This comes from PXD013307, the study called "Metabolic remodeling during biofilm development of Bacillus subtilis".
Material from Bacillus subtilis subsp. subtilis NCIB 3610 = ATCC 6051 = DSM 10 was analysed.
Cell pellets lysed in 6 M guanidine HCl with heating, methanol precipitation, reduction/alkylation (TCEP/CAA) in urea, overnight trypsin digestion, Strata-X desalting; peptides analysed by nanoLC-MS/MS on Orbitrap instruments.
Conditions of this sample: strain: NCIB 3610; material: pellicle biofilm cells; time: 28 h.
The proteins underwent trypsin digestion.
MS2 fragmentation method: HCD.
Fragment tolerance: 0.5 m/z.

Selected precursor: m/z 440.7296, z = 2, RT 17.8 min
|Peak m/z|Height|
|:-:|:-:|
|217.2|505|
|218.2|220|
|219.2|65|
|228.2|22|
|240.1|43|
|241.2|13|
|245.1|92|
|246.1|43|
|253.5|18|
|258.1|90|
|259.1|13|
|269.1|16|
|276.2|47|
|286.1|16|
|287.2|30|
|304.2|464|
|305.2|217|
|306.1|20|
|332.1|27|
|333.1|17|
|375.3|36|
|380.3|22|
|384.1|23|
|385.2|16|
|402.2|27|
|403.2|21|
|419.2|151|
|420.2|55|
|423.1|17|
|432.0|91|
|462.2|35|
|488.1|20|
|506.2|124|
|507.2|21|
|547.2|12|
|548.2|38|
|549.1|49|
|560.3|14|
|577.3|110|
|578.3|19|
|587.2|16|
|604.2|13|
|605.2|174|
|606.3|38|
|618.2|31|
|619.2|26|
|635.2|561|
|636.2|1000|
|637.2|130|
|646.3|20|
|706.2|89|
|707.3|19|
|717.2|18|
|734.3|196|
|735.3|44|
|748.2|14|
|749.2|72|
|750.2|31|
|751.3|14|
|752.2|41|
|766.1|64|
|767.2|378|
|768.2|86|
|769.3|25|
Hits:
1. RFDSVEK - 0.98
Mods: none; Elemental formula: C38H61N11O13; Stretches of unproven order: R1-F2
Peaks accounted for: y2-H2O (258.1), b2-NH3 (287.2), b2 (304.2), y3 (375.3), b3-NH3 (402.2), b3 (419.2), b3 iso1 (420.2), prec-H2O++ (432.0), y4 (462.2), b4-H2O (488.1), b4 (506.2), b4 iso1 (507.2), y5 (577.3), y5 iso1 (578.3), b5 (605.2), b5 iso1 (606.3), y6-H2O or a6 (706.2), b6 (734.3), b6 iso1 (735.3)